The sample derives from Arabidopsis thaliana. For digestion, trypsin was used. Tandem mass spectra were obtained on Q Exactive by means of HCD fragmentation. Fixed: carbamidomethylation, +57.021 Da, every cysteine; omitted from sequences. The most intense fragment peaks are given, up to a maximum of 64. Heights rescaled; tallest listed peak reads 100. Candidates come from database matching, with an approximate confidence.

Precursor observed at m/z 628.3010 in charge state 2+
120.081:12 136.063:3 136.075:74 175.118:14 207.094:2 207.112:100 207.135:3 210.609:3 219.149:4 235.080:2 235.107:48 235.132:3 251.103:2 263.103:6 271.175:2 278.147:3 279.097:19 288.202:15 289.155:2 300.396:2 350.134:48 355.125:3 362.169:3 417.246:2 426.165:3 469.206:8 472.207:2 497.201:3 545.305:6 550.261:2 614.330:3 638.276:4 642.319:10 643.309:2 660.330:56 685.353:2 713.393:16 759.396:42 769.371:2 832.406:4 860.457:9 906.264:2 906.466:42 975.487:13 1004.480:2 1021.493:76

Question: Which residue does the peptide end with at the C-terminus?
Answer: That is arginine (R).

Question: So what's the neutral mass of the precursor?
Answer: Taking the proton mass 1.00728 off the m/z and then multiplying by 2 gives 1254.587 Da.

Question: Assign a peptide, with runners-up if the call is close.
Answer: AYDFVS[+27.9949]QEIR (probable, 90%)

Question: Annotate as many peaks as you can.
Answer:
imm(F): 120.08
imm(Y): 136.08
y1: 175.12
a2: 207.11
b2: 235.11
internal YD-CO: 251.10
internal DF: 263.10
y2-NH3: 271.18
internal YD: 279.10
y2: 288.20
b3: 350.13
internal DFV: 362.17
y3: 417.25
internal YDF: 426.17
a4: 469.21
b4: 497.20
y4: 545.31
y5-H2O: 642.32
y5-NH3: 643.31
y5: 660.33
y6: 759.40
y7: 906.47
y8: 1021.49

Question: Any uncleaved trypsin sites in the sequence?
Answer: There are none.

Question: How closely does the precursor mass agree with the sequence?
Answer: Error -0.5 ppm vs. calculated m/z 628.3013.